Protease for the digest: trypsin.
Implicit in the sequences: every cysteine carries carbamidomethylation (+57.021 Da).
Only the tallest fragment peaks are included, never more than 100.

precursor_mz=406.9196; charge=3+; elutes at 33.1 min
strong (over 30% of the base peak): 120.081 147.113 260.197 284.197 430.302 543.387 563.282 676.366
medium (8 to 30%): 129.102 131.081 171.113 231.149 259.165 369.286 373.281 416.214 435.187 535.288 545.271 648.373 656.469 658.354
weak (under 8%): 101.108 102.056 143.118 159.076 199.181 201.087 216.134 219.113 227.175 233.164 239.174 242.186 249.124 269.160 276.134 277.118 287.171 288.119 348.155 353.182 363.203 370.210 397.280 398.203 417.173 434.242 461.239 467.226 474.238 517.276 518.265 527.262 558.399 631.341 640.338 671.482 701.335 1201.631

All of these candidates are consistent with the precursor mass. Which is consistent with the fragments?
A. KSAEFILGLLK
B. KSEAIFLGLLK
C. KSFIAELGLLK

KSAEFILGLLK, choice A. The number of matched b and y ions is 11 for A, 8 for B and 8 for C.

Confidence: confident, 99%
Assigned peaks:
- y5, 543.387
- b5, 563.282
- y4, 430.302
- b6, 676.366
- F immonium, 120.081
- int(ILG), 284.197
- y2, 260.197
- y1, 147.113
- y1-H2O, 129.102
- b4, 416.214
- b5-H2O, 545.271
- a5, 535.288
- a6, 648.373
- y6, 656.469
- int(LG), 171.113
- b6-H2O, 658.354
- int(SAEF), 435.187
- int(SA-CO), 131.081
- y3, 373.281
- y2-H2O, 242.186
- int(SAE), 288.119
- b4-H2O, 398.203
- int(ILGL), 397.280
- int(AEF), 348.155
- int(SA), 159.076
- int(LG-CO), 143.118
- int(IL-CO), 199.181
- int(EF), 277.118
- int(IL), 227.175
- int(EF-CO), 249.124
- E immonium, 102.056
- b3, 287.171
- b3-H2O, 269.160
- int(AEFI), 461.239
- a1, 101.108
- int(AE), 201.087
- b2, 216.134